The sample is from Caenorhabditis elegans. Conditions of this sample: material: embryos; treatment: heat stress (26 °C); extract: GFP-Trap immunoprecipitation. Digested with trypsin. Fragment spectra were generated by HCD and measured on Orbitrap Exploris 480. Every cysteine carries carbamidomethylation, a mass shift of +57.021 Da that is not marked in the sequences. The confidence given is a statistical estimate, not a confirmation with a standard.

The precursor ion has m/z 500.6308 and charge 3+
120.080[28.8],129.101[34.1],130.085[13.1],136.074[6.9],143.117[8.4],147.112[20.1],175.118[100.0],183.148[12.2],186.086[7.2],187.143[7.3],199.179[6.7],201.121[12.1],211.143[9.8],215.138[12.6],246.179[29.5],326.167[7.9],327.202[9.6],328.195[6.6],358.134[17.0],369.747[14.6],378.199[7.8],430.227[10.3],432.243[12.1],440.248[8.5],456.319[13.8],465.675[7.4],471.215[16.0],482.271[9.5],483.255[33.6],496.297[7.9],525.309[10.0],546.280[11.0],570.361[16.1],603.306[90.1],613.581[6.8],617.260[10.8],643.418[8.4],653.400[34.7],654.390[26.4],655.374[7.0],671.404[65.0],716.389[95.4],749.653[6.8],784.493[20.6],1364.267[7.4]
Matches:
* KLTINTLLGNADVK (confidence 99%)
Modified residues: none | Formula: C66H118N18O21 | Theoretical neutral mass: 1498.8719 Da | Error: -0.9 ppm | Backbone bonds with an ion: 9 of 13 | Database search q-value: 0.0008 | Protein match: Cullin-3 (cul-3, Q17391) | Position in protein: 551-564 | Observed mass: 1498.871 Da
Assignments:
147.112	y1+
246.179	y2+
432.243	y4+
546.280	y5+
603.306	y6+
716.389	y7+
456.319	b4+
570.361	b5+
671.404	b6+
784.493	b7+
129.101	y1-H2O+
130.085	y1-NH3+
653.400	b6-H2O+
327.202	b6-H2O++
186.086	int NA
187.143	int LT-CO
215.138	int LT
358.134	int GNAD
430.227	int TINT